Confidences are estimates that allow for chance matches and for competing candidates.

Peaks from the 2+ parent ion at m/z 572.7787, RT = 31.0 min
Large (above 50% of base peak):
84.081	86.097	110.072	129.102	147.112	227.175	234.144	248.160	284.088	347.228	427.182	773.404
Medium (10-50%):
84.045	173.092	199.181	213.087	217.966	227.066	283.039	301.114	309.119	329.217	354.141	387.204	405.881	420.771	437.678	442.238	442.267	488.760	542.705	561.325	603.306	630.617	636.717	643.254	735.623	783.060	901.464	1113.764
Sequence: QDGAPDVDVTK [0.99]
Mods: none
Formula: C47H77N13O20
Calculated mass: 1143.5408 Da
Error: +1.8 ppm
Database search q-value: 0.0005
Taxon: Sparus aurata
Residues whose order the peaks leave open: Q1-D2, P5-D6, V7-D8
Peak identities: 84.045 immonium Q-NH3; 84.081 immonium K-NH3; 129.102 y1-H2O; 147.112 y1; 227.066 b2-NH3; 248.160 y2; 284.088 b3-NH3; 301.114 b3; 329.217 y3-H2O; 347.228 y3; 354.141 b4-H2O; 387.204 y7++; 427.182 int(PDVD); 561.325 y5; 773.404 y7; 901.464 y9

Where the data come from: Material from Sparus aurata was analysed. Digestion protease: trypsin. Measurements were performed with Q Exactive as the instrument.